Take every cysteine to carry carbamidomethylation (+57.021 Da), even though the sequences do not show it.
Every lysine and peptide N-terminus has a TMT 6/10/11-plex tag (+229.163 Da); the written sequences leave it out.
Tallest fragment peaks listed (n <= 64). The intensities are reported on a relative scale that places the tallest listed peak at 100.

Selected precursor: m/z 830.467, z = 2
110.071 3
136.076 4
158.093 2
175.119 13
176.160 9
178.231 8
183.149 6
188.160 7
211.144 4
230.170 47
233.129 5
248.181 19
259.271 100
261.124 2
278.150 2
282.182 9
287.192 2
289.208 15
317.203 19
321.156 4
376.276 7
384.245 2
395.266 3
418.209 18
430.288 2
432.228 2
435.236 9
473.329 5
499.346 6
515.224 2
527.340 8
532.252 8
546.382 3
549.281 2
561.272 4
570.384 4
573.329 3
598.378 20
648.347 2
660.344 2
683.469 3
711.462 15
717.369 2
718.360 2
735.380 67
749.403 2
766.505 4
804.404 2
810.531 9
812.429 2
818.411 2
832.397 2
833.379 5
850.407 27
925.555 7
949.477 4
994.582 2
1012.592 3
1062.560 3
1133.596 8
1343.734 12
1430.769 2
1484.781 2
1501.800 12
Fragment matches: imm Y (136.076), y1-NH3 (158.093), y1 (175.119), internal PI-CO (183.149), internal PI (211.144), cleaved tag (230.170), internal PY-CO (233.129), internal PY (261.124), internal PIA (282.182), a1 (289.208), b1 (317.203), y2-NH3 (321.156), internal PIAL (395.266), y3-NH3 (418.209), y3 (435.236), a3 (499.346), b3 (527.340), y4-NH3 (532.252), y4 (549.281), a4 (570.384), b4 (598.378), y5 (648.347), a5 (683.469), b5 (711.462), y6-H2O (717.369), y6-NH3 (718.360), y6 (735.380), b6 (810.531), y7-H2O (832.397), y7-NH3 (833.379), y7 (850.407), b7 (925.555), y8 (949.477), b8-H2O (994.582), b8 (1012.592), y9 (1062.560), y10 (1133.596), y12 (1343.734)
Leading candidate: SPIALVN[+0.9840]SVNPYR (confidence 99%)
Backbone bonds with an ion: 10 of 12
Taxon: Bacillus subtilis
Measured neutral mass: 1658.919 Da
Residues whose order the peaks leave open: P2-I3, P11-Y12

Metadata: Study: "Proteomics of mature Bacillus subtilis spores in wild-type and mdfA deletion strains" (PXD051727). The sample was obtained from Bacillus subtilis PY79. Experimental condition: strain: PY79; material: mature spores; extract: high pH reversed-phase peptide fraction; fraction: 5. Cleaved with trypsin. Spectrometer: Orbitrap Fusion.